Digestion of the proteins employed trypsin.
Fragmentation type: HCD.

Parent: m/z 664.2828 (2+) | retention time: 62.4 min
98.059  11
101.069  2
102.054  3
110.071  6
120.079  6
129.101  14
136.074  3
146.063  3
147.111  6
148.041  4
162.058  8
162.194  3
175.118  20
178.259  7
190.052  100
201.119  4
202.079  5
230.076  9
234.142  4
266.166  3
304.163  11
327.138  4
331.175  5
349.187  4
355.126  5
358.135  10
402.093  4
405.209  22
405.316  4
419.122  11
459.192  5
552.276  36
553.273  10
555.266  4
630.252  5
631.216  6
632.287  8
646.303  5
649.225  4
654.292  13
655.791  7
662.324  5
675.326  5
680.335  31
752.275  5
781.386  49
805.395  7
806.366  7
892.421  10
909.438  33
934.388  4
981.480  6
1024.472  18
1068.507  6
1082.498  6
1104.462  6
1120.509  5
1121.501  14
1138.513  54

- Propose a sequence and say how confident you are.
  (ac)-M(ox)NDQTQFTER, 0.99

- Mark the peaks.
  {"101.07": "immonium Q", "102.05": "immonium E", "120.08": "immonium F", "162.06": "a1", "175.12": "y1", "190.05": "b1", "230.08": "internal ND", "304.16": "y2", "355.13": "b3-64", "358.14": "internal NDQ", "402.09": "b3-17", "405.21": "y3", "419.12": "b3", "552.28": "y4", "632.29": "precursor-64(2+)", "662.32": "y5-18", "680.34": "y5", "781.39": "y6", "892.42": "y7-17", "909.44": "y7", "1024.47": "y8", "1120.51": "y9-18", "1121.50": "y9-17", "1138.51": "y9"}

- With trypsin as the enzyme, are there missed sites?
  There are none.